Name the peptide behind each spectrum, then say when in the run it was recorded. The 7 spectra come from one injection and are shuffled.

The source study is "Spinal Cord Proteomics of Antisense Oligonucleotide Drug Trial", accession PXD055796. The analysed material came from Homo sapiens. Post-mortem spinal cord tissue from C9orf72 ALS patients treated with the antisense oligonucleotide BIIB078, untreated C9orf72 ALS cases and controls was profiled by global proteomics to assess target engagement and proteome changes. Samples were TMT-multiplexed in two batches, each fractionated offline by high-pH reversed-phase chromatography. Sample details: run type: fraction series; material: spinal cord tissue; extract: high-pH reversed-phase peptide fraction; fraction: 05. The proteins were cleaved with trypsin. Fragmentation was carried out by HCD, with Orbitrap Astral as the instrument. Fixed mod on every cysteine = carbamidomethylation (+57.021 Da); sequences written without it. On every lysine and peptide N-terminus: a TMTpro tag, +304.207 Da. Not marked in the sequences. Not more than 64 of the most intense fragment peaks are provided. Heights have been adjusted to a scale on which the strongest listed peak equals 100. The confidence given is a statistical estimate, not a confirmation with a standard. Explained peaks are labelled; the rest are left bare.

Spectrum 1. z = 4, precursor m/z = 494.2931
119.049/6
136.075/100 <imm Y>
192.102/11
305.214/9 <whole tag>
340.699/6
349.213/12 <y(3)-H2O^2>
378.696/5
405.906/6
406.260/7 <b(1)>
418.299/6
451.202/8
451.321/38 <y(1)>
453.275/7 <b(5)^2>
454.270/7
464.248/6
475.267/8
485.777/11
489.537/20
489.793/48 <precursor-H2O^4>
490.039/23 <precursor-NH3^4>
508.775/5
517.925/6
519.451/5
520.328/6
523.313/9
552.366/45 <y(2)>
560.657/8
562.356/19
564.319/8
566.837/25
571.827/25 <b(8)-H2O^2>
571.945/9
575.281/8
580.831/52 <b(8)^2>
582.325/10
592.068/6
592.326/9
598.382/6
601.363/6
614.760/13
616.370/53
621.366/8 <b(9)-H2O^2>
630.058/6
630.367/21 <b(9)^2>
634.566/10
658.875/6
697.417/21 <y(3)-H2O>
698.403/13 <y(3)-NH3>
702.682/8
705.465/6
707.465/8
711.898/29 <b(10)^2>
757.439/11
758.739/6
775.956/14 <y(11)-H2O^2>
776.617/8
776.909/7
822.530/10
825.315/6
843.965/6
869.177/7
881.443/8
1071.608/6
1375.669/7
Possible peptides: {"TETIRPASVYTK": 0.99}
Elution time: 3.8 minutes

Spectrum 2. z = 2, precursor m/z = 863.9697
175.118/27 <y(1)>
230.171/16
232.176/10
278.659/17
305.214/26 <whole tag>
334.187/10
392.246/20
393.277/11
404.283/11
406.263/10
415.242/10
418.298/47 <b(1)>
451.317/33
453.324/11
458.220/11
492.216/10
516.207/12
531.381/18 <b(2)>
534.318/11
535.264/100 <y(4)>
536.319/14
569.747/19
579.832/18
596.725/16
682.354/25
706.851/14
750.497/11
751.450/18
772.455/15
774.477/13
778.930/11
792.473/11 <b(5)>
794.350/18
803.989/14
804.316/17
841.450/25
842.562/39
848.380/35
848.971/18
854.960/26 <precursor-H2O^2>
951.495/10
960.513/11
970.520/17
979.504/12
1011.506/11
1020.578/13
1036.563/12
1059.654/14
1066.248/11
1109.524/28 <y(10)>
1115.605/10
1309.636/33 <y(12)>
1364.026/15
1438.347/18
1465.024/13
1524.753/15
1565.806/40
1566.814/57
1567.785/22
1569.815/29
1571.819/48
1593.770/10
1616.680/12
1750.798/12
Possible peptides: {"LLSSSLTADCSLR": 0.99}
Elution time: 8.5 minutes

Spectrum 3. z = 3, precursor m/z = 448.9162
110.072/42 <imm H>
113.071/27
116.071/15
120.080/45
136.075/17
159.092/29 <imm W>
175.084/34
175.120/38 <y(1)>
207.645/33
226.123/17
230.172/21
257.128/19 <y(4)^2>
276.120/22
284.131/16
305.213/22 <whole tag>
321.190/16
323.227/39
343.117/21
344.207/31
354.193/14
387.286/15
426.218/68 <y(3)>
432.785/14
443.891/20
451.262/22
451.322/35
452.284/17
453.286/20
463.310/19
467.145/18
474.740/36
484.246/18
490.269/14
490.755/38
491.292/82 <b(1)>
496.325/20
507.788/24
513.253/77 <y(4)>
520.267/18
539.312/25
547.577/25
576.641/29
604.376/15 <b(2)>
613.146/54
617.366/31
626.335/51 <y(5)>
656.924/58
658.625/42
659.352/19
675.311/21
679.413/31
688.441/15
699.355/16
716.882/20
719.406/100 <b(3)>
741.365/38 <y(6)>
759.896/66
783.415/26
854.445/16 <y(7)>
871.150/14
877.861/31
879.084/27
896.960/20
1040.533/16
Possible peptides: {"WLDLSHNR": 0.99}
Elution time: 4.8 minutes

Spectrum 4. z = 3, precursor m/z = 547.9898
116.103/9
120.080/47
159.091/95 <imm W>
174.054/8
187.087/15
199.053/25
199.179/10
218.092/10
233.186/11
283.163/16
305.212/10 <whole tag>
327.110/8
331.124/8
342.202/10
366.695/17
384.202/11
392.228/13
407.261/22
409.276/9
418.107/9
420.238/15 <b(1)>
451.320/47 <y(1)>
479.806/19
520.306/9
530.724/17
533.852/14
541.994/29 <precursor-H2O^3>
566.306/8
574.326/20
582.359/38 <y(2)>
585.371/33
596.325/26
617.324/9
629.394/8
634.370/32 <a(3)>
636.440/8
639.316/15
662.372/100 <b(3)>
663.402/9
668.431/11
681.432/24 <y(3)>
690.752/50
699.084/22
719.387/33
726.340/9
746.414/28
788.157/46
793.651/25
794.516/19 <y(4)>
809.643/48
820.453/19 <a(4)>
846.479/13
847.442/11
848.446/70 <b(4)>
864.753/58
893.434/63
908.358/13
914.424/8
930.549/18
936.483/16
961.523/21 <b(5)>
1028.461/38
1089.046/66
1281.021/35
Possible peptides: {"DELWLVMK": 0.99}
Elution time: 12.8 minutes

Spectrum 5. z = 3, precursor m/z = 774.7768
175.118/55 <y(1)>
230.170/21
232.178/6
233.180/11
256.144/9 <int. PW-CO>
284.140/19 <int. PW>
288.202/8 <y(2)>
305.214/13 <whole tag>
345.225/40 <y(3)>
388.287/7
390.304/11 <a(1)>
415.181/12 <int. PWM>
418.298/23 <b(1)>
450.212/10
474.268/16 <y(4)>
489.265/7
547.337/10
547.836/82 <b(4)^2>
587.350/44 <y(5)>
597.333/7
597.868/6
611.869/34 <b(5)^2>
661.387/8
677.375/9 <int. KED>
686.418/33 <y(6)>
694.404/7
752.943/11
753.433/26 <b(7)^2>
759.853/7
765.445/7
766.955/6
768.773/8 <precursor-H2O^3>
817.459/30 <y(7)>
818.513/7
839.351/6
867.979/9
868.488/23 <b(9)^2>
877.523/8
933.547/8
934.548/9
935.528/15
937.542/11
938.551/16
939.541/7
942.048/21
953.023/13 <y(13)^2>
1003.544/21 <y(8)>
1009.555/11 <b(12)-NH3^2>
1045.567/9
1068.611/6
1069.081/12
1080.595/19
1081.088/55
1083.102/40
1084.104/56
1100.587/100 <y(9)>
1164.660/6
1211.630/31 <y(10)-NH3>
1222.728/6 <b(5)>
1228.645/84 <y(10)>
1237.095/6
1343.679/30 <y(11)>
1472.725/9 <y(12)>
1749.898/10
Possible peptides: {"LKEDQPWMVIEGIR": 0.99}
Elution time: 11.5 minutes

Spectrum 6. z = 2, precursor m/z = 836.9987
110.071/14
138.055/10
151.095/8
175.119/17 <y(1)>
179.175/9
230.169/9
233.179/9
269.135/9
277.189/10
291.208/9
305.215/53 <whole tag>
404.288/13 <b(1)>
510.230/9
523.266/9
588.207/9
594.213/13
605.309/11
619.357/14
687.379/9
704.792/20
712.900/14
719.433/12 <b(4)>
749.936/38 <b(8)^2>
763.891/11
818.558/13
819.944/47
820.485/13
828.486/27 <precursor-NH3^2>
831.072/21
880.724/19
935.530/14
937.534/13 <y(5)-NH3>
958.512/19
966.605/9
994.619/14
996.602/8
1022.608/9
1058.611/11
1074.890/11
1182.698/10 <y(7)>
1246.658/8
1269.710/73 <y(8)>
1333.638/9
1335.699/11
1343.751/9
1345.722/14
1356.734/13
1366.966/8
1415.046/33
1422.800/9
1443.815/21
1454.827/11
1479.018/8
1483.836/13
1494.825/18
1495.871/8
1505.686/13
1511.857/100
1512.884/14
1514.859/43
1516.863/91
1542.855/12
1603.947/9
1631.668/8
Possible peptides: {"VSEVKPSYR": 0.90}
Elution time: 2.5 minutes

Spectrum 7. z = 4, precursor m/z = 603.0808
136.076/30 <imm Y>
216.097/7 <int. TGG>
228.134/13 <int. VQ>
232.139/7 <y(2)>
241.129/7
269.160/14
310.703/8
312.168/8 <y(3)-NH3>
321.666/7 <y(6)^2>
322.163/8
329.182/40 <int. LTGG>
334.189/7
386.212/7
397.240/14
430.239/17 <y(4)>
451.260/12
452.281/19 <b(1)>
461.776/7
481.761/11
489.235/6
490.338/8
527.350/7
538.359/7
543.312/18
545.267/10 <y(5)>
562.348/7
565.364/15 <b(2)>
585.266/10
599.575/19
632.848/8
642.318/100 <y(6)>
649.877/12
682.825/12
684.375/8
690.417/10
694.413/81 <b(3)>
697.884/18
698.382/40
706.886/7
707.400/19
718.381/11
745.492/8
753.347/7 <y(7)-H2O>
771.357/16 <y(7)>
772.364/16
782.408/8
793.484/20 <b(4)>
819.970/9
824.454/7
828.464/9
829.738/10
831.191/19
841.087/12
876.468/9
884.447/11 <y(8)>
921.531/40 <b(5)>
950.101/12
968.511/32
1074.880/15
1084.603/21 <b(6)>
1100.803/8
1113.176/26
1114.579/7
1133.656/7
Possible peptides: {"FLEVQYLTGGLIEPDTPGR": 0.99}
Elution time: 14.8 minutes